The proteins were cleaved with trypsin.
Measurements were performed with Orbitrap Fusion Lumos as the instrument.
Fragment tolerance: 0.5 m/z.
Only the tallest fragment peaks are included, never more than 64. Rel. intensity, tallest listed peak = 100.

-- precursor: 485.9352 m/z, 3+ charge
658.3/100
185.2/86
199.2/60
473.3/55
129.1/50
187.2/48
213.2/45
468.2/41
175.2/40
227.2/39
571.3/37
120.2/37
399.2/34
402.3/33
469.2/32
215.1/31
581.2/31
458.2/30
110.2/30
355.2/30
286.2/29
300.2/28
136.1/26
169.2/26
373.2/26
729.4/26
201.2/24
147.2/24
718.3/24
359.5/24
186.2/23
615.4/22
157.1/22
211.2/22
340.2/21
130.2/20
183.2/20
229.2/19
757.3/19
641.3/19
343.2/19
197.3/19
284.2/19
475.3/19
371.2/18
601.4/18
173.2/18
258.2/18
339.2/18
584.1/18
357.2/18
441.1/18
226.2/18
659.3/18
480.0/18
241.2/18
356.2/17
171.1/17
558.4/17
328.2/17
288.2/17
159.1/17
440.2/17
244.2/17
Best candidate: VLDALNTAGQALNR
Probability: 0.98
Modified residues: none
Formula: C61H106N20O21
Calculated monoisotopic mass: 1454.7841 Da
Mass error: -0.3 ppm
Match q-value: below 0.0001
Observed mass: 1454.784 Da
Peak assignments:
157.1 y(1)-H2O
175.2 y(1)
185.2 a(2)
213.2 b(2)
300.2 a(3)
328.2 b(3)
371.2 a(4)
399.2 b(4)
402.3 y(3)
473.3 y(4)
480.0 precursor-H2O 3+
601.4 y(5)
641.3 b(13) 2+ or y(6)-NH3
658.3 y(6)
659.3 y(6) isotope
729.4 y(7)